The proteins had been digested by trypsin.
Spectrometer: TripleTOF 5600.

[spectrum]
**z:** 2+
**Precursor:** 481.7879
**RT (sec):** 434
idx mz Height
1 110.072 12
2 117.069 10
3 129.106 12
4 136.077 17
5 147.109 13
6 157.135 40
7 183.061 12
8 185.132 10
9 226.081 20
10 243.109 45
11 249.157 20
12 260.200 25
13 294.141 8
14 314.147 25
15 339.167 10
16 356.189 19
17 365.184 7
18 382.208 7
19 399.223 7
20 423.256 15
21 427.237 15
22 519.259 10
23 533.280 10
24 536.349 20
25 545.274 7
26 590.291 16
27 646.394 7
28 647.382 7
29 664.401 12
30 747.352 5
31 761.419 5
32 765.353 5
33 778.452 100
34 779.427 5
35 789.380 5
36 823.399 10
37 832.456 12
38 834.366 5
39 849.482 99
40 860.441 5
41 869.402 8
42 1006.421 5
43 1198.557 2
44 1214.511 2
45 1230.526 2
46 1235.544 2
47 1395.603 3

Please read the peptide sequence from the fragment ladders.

The precursor's neutral mass is 961.561 Da, given m/z 481.7879 and charge 2+.

y ions: C-terminus first, starting mass water plus a proton (19.018):
y2 260.200: +241.182 = a mass that would fit K + L/I
y3 423.256: +163.056 = Y
y4 536.349: +113.093 = L/I
y5 664.401: +128.052 = Q
y6 778.452: +114.051 = N
y7 849.482: +71.030 = A
Intact peptide (MH+) less the final y ion: 113.09 = L/I

The b ions, taken from the N-terminus, build up from a proton (1.007):
b2 185.132: +184.125 = a mass that would fit A + L/I
b4 427.237: +242.105 = a mass that would fit N + Q

Partial sequence: LANQLY<241.182>. Any L could be I.

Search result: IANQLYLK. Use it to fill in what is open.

LK accounts for the 241.182 gap (calc. 241.179).
Calculated mass 961.560 Da; observed 961.561 Da.

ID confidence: firm
Peak identities: imm. Y 136.077, a2 157.135, b2 185.132, int. NQ 243.109, y2 260.200, int. ANQ 314.147, y3 423.256, b4 427.237, int. NQLY 519.259, y4 536.349, y5-17 647.382, y5 664.401, y6-17 761.419, y6 778.452, y7-17 832.456, y7 849.482